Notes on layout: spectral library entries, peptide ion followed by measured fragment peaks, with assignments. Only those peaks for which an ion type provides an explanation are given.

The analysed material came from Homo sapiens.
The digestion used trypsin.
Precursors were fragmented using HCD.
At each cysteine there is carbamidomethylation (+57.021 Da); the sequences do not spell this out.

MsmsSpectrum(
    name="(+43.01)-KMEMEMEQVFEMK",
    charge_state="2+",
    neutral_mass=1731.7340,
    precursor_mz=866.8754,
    mz=[120.081, 129.102, 130.087, 144.113, 147.113, 233.095, 243.080, 261.090, 277.119, 278.153, 286.121, 303.148, 372.121, 389.188, 390.130, 407.195, 415.164, 432.191, 488.215, 554.263, 635.317, 653.333, 781.390, 910.432, 1041.478, 1152.510, 1153.482, 1170.518, 1301.558, 1412.599, 1430.596, 1561.646],
    intensity=[342, 466, 147, 258, 374, 211, 136, 441, 237, 537, 790, 296, 197, 382, 125, 287, 999, 364, 142, 901, 142, 413, 410, 542, 702, 142, 142, 804, 751, 185, 943, 184],
    ann=["immonium F", "y(1)-H2O", "y(1)-NH3", "a(1)", "y(1)", "int. ME-CO", "int. ME-H2O", "int. ME", "int. FE", "y(2)", "b(2)-NH3", "b(2)", "int. EME-H2O", "y(3)-H2O", "int. EME", "y(3)", "b(3)-NH3", "b(3)", "int. MEQV", "y(4)", "y(5)-H2O", "y(5)", "y(6)", "y(7)", "y(8)", "y(9)-H2O", "y(9)-NH3", "y(9)", "y(10)", "y(11)-H2O", "y(11)", "y(12)"]
)
Reliability: 0.98